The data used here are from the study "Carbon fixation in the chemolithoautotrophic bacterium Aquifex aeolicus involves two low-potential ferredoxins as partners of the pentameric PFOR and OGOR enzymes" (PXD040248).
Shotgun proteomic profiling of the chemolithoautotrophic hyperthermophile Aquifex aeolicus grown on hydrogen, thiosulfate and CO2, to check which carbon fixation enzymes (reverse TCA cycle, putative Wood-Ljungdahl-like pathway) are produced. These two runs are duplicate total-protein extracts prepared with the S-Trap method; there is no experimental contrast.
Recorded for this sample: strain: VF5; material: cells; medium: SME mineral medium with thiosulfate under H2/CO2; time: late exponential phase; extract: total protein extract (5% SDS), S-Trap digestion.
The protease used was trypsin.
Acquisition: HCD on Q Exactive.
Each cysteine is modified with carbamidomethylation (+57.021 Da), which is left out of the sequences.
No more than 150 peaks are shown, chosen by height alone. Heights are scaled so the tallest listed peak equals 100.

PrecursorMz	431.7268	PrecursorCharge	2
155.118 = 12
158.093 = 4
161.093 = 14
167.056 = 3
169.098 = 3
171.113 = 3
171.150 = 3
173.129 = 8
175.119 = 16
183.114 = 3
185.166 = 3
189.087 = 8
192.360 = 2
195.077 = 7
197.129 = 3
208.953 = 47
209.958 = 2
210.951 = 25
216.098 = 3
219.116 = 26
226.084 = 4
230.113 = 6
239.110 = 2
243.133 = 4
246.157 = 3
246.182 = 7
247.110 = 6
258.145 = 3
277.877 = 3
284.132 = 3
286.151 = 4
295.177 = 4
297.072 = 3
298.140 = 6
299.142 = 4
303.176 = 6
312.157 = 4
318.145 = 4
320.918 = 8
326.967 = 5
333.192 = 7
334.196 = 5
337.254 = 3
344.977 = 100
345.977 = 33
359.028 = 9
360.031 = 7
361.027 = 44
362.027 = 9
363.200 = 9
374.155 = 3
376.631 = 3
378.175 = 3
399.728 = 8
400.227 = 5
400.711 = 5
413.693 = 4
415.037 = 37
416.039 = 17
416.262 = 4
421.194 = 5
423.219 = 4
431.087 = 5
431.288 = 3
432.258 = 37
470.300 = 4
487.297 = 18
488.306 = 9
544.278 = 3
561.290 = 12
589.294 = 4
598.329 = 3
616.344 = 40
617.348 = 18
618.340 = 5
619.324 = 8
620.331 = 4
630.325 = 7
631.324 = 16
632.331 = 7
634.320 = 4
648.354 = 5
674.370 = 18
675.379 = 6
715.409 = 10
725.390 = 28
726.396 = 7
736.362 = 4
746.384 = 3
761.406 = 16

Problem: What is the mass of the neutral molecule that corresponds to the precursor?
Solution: A neutral mass of 861.439 Da follows from (m/z − 1.00728) × 2.

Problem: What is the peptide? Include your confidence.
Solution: M(+15.99)VEAIQR
Match confidence: confident, 99%

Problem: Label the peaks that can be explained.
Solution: 616.344 [y5] | 219.116 [a2] | 617.348 [y5 13C] | 487.297 [y4] | 175.119 [y1] | 715.409 [y6] | 399.728 [prec-CH4SO(2+)] | 303.176 [y2] | 247.110 [b2] | 400.227 [prec-CH4SO(2+) 13C] | 312.157 [b3-CH4SO] | 158.093 [y1-NH3] | 423.219 [prec-NH3(2+)] | 286.151 [y2-NH3] | 416.262 [y3] | 598.329 [y5-H2O] | 183.114 [b2-CH4SO]

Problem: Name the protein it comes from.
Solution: C-terminal fumarate hydratase, class I (fumX, O67590), residues 40 to 46.

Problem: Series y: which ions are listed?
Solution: y1, y2, y3, y4, y5 and y6.